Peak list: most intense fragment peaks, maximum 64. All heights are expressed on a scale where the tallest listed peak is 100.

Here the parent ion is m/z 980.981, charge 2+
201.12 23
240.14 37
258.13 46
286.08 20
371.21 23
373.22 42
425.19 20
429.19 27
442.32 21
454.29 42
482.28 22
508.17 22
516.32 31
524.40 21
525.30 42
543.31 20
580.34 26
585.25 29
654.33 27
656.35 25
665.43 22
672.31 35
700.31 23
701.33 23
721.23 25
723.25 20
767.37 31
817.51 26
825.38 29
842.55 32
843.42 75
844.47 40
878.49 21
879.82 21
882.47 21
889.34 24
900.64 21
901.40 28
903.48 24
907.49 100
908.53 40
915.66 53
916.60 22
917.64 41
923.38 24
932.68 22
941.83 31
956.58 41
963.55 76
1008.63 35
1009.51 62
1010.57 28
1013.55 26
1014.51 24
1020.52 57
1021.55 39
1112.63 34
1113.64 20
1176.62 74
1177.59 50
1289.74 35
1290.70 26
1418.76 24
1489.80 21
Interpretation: EQVDAELGVLPTESAQM[Oxidation]K
Estimated confidence: 0.99
Formula: C82H137N21O32S | Theoretical neutral mass: 1959.9459 Da | Intensity explained: 42% | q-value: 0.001 | Observed mass: 1959.947 Da | Stretches of unproven order: E1-Q2, V3-D4, P11-E13, S14-K18
Peak annotations:
240.14: b2-H2O
258.13: b2
454.29: b4-H2O
525.30: b5-H2O
543.31: b5
580.34: y5
654.33: b6-H2O
672.31: b6
767.37: b7-H2O
825.38: b8-NH3
842.55: b8
889.34: y8-H2O
907.49: y8
908.53: y8+i
923.38: b9-H2O
1020.52: y9
1021.55: y9+i
1176.62: y11
1177.59: y11+i
1289.74: y12
1290.70: y12+i
1418.76: y13
1489.80: y14

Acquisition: Conditions of this sample: organism: enrichment culture (Acetobacterium wieringae and Comamonas sp.); material: cells; medium: H2/bicarbonate minimal medium; treatment: isoprene; time: 10 days. Proteolysis: trypsin. How were the spectra acquired? On Orbitrap Fusion Lumos, using HCD. Fragment masses are of low resolution, good to about 0.5 m/z.